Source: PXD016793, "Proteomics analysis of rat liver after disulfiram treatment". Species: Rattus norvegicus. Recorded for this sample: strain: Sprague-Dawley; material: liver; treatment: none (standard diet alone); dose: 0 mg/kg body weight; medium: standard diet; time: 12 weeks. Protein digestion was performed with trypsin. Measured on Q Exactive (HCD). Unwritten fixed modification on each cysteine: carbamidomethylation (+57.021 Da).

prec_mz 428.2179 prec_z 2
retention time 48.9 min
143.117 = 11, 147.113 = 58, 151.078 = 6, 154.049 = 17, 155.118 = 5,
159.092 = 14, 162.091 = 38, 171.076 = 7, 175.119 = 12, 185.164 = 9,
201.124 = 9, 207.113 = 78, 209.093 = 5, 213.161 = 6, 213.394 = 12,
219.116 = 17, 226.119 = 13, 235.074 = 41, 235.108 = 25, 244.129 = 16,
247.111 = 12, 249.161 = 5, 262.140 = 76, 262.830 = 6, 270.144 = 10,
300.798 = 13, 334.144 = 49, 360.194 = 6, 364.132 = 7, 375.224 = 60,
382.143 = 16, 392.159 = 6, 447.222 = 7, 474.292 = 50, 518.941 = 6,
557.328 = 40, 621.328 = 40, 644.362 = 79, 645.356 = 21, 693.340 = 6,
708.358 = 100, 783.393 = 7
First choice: FSM(+15.99)VIDK
Confidence in the match: firm, 99%
Calculated monoisotopic mass: 854.4208 Da
Precursor mass error: +0.5 ppm
Intensity explained: 77%
Protein: Peroxiredoxin-5, mitochondrial (Prdx5, Q9R063)
Residues: 180-186
Taxon: Rattus norvegicus
Measured neutral mass: 854.421 Da
Order not shown by the fragments: none
Fragment matches:
* 147.113 = y1
* 262.140 = y2
* 375.224 = y3
* 474.292 = y4
* 621.328 = y5
* 708.358 = y6
* 235.108 = b2
* 382.143 = b3
* 244.129 = y2-18
* 557.328 = y5-64
* 644.362 = y6-64
* 364.132 = b3-18
* 207.113 = a2
* 185.164 = VI-28 internal
* 213.161 = VI internal
* 219.116 = M(+15.99)V-28 internal
* 235.074 = SM(+15.99) internal
* 247.111 = M(+15.99)V internal
* 334.144 = SM(+15.99)V internal
* 360.194 = M(+15.99)VI internal